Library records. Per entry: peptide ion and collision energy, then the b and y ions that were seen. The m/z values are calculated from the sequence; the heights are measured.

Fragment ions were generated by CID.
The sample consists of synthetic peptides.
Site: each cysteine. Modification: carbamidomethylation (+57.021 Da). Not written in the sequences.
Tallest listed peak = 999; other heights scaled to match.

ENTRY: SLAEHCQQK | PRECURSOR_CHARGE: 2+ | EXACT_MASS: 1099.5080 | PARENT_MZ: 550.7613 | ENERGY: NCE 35
201.123|200 b(2)
272.160|100 b(3)
275.171|30 y(2)
350.663|200 y(5)++
401.203|50 b(4)
403.230|40 y(3)
413.679|10 b(7)++
415.185|60 y(6)++
450.703|999 y(7)++
477.709|20 b(8)++
507.245|140 y(8)++
538.262|140 b(5)
563.261|320 y(4)
698.293|70 b(6)
700.320|559 y(5)
826.351|110 b(7)
829.362|260 y(6)
900.399|420 y(7)
954.410|180 b(8)
//

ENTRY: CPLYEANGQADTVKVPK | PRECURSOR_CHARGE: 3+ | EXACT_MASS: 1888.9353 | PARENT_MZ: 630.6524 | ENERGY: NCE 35
244.166|245 y(2)
258.091|105 b(2)
336.226|123 y(6)++
343.234|105 y(3)
371.175|368 b(3)
393.740|53 y(7)++
429.258|228 y(8)++
471.329|158 y(4)
493.287|35 y(9)++
521.798|175 y(10)++
534.238|193 b(4)
570.397|105 y(5)
578.820|158 y(11)++
614.338|999 y(12)++
663.281|123 b(5)
671.445|193 y(6)
678.859|824 y(13)++
734.318|140 b(6)
760.391|999 y(14)++
774.362|105 b(14)++
786.472|350 y(7)
816.933|771 y(15)++
823.896|579 b(15)++
848.361|88 b(7)
857.509|210 y(8)
865.460|123 y(16)++
905.382|53 b(8)
985.568|53 y(9)
1042.589|35 y(10)
1104.478|35 b(10)
1219.505|35 b(11)
1419.621|53 b(13)
//

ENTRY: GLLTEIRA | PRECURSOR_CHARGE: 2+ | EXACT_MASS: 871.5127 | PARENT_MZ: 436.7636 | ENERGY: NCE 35
171.113|180 b(2)
244.645|10 y(4)++
246.156|160 y(2)
284.197|370 b(3)
295.169|20 y(5)++
351.711|749 y(6)++
359.240|400 y(3)
385.245|250 b(4)
392.240|859 b(7)++
408.253|90 y(7)++
488.283|380 y(4)
514.287|230 b(5)
589.330|999 y(5)
627.371|120 b(6)
702.414|509 y(6)
783.472|60 b(7)
//

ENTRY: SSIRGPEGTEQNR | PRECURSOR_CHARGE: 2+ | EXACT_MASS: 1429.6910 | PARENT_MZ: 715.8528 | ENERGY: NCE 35
288.155|48 b(3)
289.162|48 y(2)
417.220|452 y(3)
444.257|166 b(4)
494.228|95 y(9)++
501.278|166 b(5)
507.746|24 b(10)++
546.263|24 y(4)
598.331|71 b(6)
628.821|71 y(11)++
647.311|48 y(5)
704.332|999 y(6)
727.373|738 b(7)
784.395|95 b(8)
885.442|166 b(9)
930.428|166 y(8)
987.449|380 y(9)
1014.485|571 b(10)
1142.544|143 b(11)
1143.550|48 y(10)
1256.634|238 y(11)
//

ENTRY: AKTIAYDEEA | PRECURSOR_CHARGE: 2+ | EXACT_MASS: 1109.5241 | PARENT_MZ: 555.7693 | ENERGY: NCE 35
200.139|60 b(2)
219.098|80 y(2)
243.158|30 b(5)++
301.187|40 b(3)
348.140|50 y(3)
382.203|40 b(7)++
414.271|330 b(4)
446.724|50 b(8)++
463.167|629 y(4)
485.308|410 b(5)
511.245|450 b(9)++
520.251|100 y(9)++
626.230|340 y(5)
648.372|999 b(6)
697.268|340 y(6)
763.398|130 b(7)
810.352|40 y(7)
892.441|170 b(8)
911.399|120 y(8)
1021.484|90 b(9)
//

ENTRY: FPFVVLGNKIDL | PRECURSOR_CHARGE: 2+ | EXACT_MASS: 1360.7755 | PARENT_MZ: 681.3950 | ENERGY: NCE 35
245.128|60 b(2)
247.129|100 y(2)
360.213|20 y(3)
392.197|70 b(3)
488.308|30 y(4)
491.265|140 b(4)
501.792|30 b(9)++
558.334|160 b(10)++
559.334|40 y(10)++
590.334|220 b(5)
602.351|70 y(5)
607.861|120 y(11)++
615.848|999 b(11)++
659.372|400 y(6)
703.418|230 b(6)
760.439|40 b(7)
772.456|340 y(7)
871.525|370 y(8)
874.482|50 b(8)
970.593|120 y(9)
1002.577|200 b(9)
1115.661|320 b(10)
1117.662|120 y(10)
1214.714|20 y(11)
1230.688|40 b(11)
//

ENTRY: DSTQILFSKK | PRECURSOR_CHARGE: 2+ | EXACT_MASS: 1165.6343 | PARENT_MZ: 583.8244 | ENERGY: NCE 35
203.066|55 b(2)
275.208|67 y(2)
304.114|33 b(3)
311.700|22 y(5)++
362.240|266 y(3)
368.242|44 y(6)++
432.173|244 b(4)
482.795|766 y(8)++
509.308|988 y(4)
510.772|322 b(9)++
526.311|888 y(9)++
545.257|544 b(5)
622.392|999 y(5)
658.341|166 b(6)
735.476|888 y(6)
805.409|111 b(7)
863.535|422 y(7)
892.441|67 b(8)
964.583|155 y(8)
1020.536|33 b(9)
//

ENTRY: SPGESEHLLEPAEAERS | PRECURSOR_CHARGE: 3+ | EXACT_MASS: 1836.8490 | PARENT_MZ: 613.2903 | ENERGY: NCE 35
185.092|10 b(2)
262.151|20 y(2)
331.659|20 y(6)++
362.648|40 b(7)++
371.156|70 b(4)
380.185|999 y(7)++
391.194|60 y(3)
419.190|130 b(8)++
444.707|60 y(8)++
458.188|20 b(5)
462.231|240 y(4)
475.733|220 b(9)++
501.249|20 y(9)++
540.254|719 b(10)++
557.791|20 y(10)++
587.231|60 b(6)
588.780|90 b(11)++
591.273|240 y(5)
624.299|50 b(12)++
626.320|30 y(11)++
662.310|130 y(6)
688.820|120 b(13)++
690.841|20 y(12)++
724.290|120 b(7)
734.357|100 y(13)++
759.363|729 y(7)
788.860|30 b(15)++
798.879|60 y(14)++
827.389|320 y(15)++
837.374|80 b(8)
866.910|30 b(16)++
875.916|10 y(16)++
888.406|160 y(8)
950.458|120 b(9)
1001.490|50 y(9)
1079.500|440 b(10)
//

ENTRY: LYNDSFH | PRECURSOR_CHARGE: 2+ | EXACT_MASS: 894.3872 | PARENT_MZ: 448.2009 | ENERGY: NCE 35
156.077|20 y(1)
277.155|300 b(2)
303.145|10 y(2)
390.177|50 y(3)
391.198|60 b(3)
391.659|30 y(6)++
505.204|90 y(4)
506.225|50 b(4)
619.247|999 y(5)
782.310|100 y(6)
//

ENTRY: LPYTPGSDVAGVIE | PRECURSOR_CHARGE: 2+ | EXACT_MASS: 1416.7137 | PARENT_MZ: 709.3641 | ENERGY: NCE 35
261.145|310 y(2)
360.213|10 y(3)
374.207|30 b(3)
417.234|30 y(4)
475.255|160 b(4)
488.271|60 y(5)
572.308|10 b(5)
587.340|20 y(6)
629.329|20 b(6)
702.367|20 y(7)
789.399|10 y(8)
831.388|50 b(8)
846.420|10 y(9)
930.457|110 b(9)
943.473|230 y(10)
1001.494|90 b(10)
1044.521|30 y(11)
1058.515|100 b(11)
1157.584|999 b(12)
1270.668|80 b(13)
//

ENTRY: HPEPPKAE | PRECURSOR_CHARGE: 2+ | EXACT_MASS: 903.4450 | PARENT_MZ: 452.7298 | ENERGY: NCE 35
148.060|10 y(1)
219.098|80 y(2)
235.119|170 b(2)
343.685|40 b(6)++
347.193|20 y(3)
364.162|30 b(3)
379.203|110 b(7)++
384.200|490 y(7)++
444.245|999 y(4)
461.214|20 b(4)
541.298|190 y(5)
670.341|50 y(6)
686.362|40 b(6)
767.393|100 y(7)
//

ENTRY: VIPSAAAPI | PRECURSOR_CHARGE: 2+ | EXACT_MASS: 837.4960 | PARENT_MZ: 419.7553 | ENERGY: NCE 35
132.102|70 y(1)
213.160|140 b(2)
229.155|260 y(2)
300.192|549 y(3)
371.229|30 y(4)
397.245|180 b(4)
468.282|30 b(5)
529.298|20 y(6)
539.319|999 b(6)
610.356|280 b(7)
626.351|380 y(7)
707.409|90 b(8)
//

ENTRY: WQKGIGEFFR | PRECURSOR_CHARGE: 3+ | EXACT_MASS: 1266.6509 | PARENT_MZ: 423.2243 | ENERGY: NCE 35
175.119|55 y(1)
235.132|166 y(3)++
307.176|55 b(5)++
315.145|111 b(2)
322.187|333 y(2)
328.164|222 y(5)++
400.208|166 b(7)++
413.216|55 y(7)++
469.256|833 y(3)
477.264|833 y(8)++
541.293|999 y(9)++
598.298|166 y(4)
613.346|166 b(5)
655.320|444 y(5)
825.425|278 y(7)
//